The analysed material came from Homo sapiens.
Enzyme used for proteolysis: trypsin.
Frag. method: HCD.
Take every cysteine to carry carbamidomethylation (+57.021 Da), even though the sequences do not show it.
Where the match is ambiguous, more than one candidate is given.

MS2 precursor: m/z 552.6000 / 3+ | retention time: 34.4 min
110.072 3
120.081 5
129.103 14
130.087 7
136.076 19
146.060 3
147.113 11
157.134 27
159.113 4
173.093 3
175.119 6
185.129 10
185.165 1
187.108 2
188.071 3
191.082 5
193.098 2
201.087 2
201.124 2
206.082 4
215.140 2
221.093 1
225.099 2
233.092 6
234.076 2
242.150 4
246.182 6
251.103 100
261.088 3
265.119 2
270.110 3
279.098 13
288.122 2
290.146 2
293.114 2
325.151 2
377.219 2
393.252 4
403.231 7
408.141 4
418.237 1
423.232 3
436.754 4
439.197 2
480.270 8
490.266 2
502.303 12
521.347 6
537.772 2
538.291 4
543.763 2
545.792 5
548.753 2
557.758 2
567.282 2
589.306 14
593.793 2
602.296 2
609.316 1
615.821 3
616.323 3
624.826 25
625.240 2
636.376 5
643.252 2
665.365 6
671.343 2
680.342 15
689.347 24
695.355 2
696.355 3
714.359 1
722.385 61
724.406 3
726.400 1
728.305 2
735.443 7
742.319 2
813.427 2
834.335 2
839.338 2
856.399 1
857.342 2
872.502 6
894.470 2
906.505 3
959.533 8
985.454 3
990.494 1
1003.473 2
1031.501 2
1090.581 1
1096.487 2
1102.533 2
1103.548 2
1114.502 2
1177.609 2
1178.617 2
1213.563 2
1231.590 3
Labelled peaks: imm(H) at 110.07, imm(F) at 120.08, y1-H2O at 129.10, y1-NH3 at 130.09, imm(Y) at 136.08, y1 at 147.11, internal EA-CO at 173.09, internal EA at 201.09, internal SH at 225.10, y2 at 246.18, a2 at 251.10, b2-H2O at 261.09, internal YE-CO at 265.12, internal EAS-H2O at 270.11, b2 at 279.10, internal EAS at 288.12, internal YE at 293.11, y3 at 393.25, b3 at 408.14, y7++ at 436.75, internal SHVD at 439.20, y8++ at 480.27, internal VDKF at 490.27, y4 at 521.35, y9++ at 545.79, y10++ at 589.31, y11-H2O++ at 615.82, y11-H2O++ iso1 at 616.32, y11++ at 624.83, y5 at 636.38, y12-H2O++ at 680.34, y12++ at 689.35, y6 at 735.44, y7 at 872.50, y8 at 959.53, y9 at 1090.58, y10 at 1177.61, y10 iso1 at 1178.62
Peptide matches:
1) N[+0.9840]YEASMSHVDKFVK, 99%
Modified residues: deamidation on N1; Theoretical neutral mass: 1654.7661 Da; Precursor mass error: +7.3 ppm; Explained intensity: 58%; Precursor neutral mass: 1654.778 Da; Order not fixed by the main ion series: N1-Y2